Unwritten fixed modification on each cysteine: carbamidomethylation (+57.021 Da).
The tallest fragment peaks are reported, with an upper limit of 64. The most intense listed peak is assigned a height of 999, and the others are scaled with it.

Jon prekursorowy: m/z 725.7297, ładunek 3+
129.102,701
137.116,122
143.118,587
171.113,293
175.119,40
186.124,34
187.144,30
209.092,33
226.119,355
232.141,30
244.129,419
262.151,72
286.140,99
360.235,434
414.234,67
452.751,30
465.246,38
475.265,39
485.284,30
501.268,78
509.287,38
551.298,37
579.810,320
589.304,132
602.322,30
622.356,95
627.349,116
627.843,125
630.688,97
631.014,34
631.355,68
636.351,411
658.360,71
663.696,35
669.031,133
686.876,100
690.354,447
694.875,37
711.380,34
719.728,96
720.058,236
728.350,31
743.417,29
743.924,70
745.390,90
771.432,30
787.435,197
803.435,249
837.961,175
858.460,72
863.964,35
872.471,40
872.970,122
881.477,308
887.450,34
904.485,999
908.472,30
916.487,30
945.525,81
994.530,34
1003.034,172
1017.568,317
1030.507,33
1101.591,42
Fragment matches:
mz,ion
175.119,y1 +R
232.141,y2 +G
360.235,y3 +K
475.265,y4 +D
589.304,y5 +N
690.354,y6 +T
803.435,y7 +I
904.485,y8 +T
452.751,y8 2+
1017.568,y9 +I
509.287,y9 2+
694.875,y12 2+ +ENK
837.961,y15 2+ +TGK
881.477,y16 2+ +S
945.525,y17 2+ +K
630.688,y17 3+
1003.034,y18 2+ +D
669.031,y18 3+
171.113,b2 +AV
286.140,b3 +D
414.234,b4 +K
501.268,b5 +S
602.322,b6 +T
787.435,b8 +GK
1030.507,b10 +EN
579.810,b11 2+ +K
636.351,b12 2+ +I
686.876,b13 2+ +T
743.417,b14 2+ +I
908.472,b17 2+ +TND
887.450,y8-NH3
872.471,y16-H2O 2+
872.970,y16-NH3 2+
994.530,y18-NH3 2+
627.349,b12-H2O 2+
627.843,b12-NH3 2+
143.118,a2
719.728,prec-H2O 3+
720.058,prec-NH3 3+
186.124,internal GK
244.129,internal DK
Best match: AVDKSTGKENKITITNDKGR (prob. 0.99)
Bond coverage: 16 of 19; Neutral mass: 2174.167 Da; Residues the ladder does not order: A1-V2, G7-K8, E9-N10

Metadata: Biological source: Homo sapiens. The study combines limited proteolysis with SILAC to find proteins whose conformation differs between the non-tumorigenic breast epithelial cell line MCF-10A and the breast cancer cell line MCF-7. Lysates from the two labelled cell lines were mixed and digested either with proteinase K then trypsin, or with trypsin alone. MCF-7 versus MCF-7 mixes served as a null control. Fragmented by HCD.